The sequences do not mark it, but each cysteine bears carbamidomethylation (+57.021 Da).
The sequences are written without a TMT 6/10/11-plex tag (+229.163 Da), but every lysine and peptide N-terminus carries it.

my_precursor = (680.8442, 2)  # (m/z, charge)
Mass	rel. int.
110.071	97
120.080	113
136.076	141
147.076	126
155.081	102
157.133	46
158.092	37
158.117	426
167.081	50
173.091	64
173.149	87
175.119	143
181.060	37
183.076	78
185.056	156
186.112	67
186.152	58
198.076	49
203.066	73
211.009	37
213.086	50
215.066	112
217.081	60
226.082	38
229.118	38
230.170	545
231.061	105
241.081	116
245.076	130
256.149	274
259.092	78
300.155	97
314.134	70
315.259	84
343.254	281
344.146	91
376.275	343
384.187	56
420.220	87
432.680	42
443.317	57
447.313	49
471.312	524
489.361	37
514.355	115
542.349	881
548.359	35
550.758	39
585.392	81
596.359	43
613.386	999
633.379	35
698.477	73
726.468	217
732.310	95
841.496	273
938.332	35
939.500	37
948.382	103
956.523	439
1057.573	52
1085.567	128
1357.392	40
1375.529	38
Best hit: LQAALDDEEAG
Certainty: very high, 99%
Next best: none close
Mods: only the fixed ones
Backbone bonds with an ion: 9 of 10
Protein match: Heterogeneous nuclear ribonucleoprotein U (HNRNPU, Q00839)
Position in protein: 38-48
Organism: Homo sapiens
Neutral mass: 1359.674 Da
Peak assignments: 147.076 -> y2 | 203.066 -> int. DD-CO | 217.081 -> int. DE-CO | 229.118 -> int. LD | 230.170 -> whole tag | 231.061 -> int. DD | 241.081 -> int. EE-H2O | 245.076 -> int. DE | 259.092 -> int. EE | 300.155 -> int. ALD | 315.259 -> a1 | 343.254 -> b1 | 344.146 -> int. LDD | 443.317 -> a2 | 471.312 -> b2 | 514.355 -> a3 | 542.349 -> b3 | 585.392 -> a4 | 596.359 -> b4-NH3 | 613.386 -> b4 | 698.477 -> a5 | 726.468 -> b5 | 841.496 -> b6 | 939.500 -> b7-NH3 | 956.523 -> b7 | 1057.573 -> a8 | 1085.567 -> b8

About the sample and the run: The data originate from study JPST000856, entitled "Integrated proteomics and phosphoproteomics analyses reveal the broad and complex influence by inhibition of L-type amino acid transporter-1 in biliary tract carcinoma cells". The sample was obtained from Homo sapiens. Experimental condition: strain: KKU-055; material: biliary tract cancer cells; extract: whole proteome. Cleaved with trypsin. The measurements were made on Q Exactive.